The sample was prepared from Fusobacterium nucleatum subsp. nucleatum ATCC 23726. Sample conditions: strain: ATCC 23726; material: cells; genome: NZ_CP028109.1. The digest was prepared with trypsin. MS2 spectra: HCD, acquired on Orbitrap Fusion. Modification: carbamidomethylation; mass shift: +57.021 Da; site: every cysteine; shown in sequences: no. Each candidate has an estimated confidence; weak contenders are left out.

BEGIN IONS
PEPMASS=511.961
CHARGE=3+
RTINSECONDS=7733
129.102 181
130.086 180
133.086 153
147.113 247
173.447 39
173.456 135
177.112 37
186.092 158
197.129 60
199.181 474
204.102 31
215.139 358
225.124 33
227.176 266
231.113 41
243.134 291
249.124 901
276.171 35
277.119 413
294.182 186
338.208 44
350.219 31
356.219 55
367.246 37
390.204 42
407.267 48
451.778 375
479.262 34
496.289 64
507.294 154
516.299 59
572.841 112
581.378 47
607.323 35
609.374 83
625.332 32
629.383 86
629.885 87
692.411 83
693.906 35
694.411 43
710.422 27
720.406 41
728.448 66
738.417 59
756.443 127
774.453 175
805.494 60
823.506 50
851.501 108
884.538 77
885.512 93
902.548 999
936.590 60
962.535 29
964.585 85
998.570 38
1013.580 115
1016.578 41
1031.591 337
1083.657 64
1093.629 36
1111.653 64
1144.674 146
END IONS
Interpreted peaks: y1 +K at 147.11; y2 +F at 294.18; y3 +L at 407.27; y5 +RE at 692.41; y6 +L at 805.49; y7 +P at 902.55; y7++ at 451.78; y8 +E at 1031.59; y8++ at 516.30; y9 +L at 1144.67; y9++ at 572.84; y10++ +L at 629.38; y11++ +E at 693.91; b2 +FE at 277.12; b3 +L at 390.20; b8 at 998.57; y1-H2O at 129.10; y1-NH3 at 130.09; y2-H2O at 276.17; y7-H2O at 884.54; y8-H2O at 1013.58; y8-H2O++ at 507.29; a2 at 249.12; internal-LL-CO at 199.18; internal-EL-CO at 215.14; internal-EL-H2O at 225.12; internal-LL at 227.18; internal-EL at 243.13; internal-ELL-H2O at 338.21; internal-ELL at 356.22; internal-PLR at 367.25; internal-EPLR at 496.29; internal-PLREL at 609.37; internal-PLRELF at 756.44; y10++ 13C at 629.89; y11++ 13C at 694.41
Candidates, best first:
  FELLEPLRELFK - 99%
PTMs: none
Chemical formula: C74H116N16O19
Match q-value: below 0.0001
Protein match: GMP synthase [glutamine-hydrolyzing] (guaA, Q8RDR4)
Position in protein: 357-368
Order not shown by the fragments: none